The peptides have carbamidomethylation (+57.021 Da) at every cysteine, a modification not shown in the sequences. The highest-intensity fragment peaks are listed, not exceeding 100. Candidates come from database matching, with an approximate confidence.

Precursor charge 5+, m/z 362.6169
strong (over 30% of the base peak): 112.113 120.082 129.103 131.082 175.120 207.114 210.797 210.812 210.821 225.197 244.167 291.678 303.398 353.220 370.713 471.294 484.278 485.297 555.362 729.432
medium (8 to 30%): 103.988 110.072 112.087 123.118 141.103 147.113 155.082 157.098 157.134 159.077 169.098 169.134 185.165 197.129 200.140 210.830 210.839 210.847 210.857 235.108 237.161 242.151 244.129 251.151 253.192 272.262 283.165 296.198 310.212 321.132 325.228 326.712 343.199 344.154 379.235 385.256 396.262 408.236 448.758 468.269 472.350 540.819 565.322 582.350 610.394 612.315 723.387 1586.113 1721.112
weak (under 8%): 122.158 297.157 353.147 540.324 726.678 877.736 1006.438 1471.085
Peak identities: Imm-R-NH3 (112.087), Imm-F (120.082), y1 (175.120), b2 (200.140), internal IAG (242.151), internal GVS (244.129), y5-NH3(2+) (283.165), y5(2+) (291.678), internal PVV (296.198), y7(2+) (370.713), b4-NH3 (379.235), b4 (396.262), internal PPGR (408.236), y9(2+) (448.758), y4-NH3 (468.269), y10(2+) (484.278), y4 (485.297), y11(2+) (540.819), y5-NH3 (565.322), y7-NH3 (723.387), b7 (729.432)
Proposed sequence: AKPVVSFIAGVSAPPGRR (0.99)
Chemical formula: C82H137N25O21; Precursor mass error: +3.3 ppm; Explained intensity: 28%; Cleavages seen: 9 of 17; Protein's organism: Drosophila melanogaster; Measured neutral mass: 1808.048 Da; Residues the ladder does not order: A1-K2, P3-V4, V5-F7, G10-V11, S12-A13, P15-R17

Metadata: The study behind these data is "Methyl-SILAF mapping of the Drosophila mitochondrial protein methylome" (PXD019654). The sample is from Drosophila melanogaster. Enzyme: trypsin. MS/MS fragmentation: HCD.